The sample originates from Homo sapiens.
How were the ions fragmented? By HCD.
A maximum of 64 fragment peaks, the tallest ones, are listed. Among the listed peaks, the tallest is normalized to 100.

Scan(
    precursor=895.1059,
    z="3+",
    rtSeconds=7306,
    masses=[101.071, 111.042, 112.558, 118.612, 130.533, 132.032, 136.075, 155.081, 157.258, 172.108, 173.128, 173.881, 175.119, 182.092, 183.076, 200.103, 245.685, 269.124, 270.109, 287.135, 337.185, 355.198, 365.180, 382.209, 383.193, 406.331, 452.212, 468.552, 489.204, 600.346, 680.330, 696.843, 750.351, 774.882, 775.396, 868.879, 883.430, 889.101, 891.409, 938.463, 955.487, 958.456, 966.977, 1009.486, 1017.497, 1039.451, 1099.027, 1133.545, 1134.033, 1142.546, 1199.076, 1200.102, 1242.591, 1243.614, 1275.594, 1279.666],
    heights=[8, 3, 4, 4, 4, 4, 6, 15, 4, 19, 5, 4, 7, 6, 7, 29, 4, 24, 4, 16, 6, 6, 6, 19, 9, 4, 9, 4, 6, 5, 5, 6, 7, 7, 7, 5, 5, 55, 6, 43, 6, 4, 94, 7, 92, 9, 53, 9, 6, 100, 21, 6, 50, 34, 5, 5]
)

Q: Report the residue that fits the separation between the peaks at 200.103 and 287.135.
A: The gap comes to 87.032. The residue that fits is serine (S), residue mass 87.032.

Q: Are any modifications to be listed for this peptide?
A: Negative.

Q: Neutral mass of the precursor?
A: 2682.296 Da, which is the difference m/z − 1.00728 multiplied by 3.

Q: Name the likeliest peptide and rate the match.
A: QASISYTGPTERPPNEPEETPVQR
How sure: 99%

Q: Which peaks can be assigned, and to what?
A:
1142.55 → y20++
966.98 → y17++
1017.50 → y18++
889.10 → p-H2O+++
1099.03 → y19++
1242.59 → y22++
938.46 → y16++
200.10 → b2
269.12 → b3-H2O
1199.08 → y21++
382.21 → b4-H2O
172.11 → a2
287.14 → b3
155.08 → internal GP
383.19 → b4-NH3
1133.55 → y20-H2O++
101.07 → a1
183.08 → b2-NH3
175.12 → y1
696.84 → y12++
1134.03 → y20-NH3++
955.49 → y8
136.08 → imm Y
182.09 → b2-H2O
600.35 → y5
958.46 → y17-NH3++
270.11 → b3-NH3

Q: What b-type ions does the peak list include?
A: b2 and b3.

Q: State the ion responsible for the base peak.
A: The signal at m/z 1142.546 is annotated y20++: the last 20 residues (SYTGPTERPPNEPEETPVQR), charge 2+.

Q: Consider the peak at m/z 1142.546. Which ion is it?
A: Ion y20++ is the peak at m/z 1142.546: the last 20 residues (SYTGPTERPPNEPEETPVQR), charge 2+.

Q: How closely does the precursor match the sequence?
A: The calculated value is m/z 895.1035, and the resulting error is +2.7 ppm.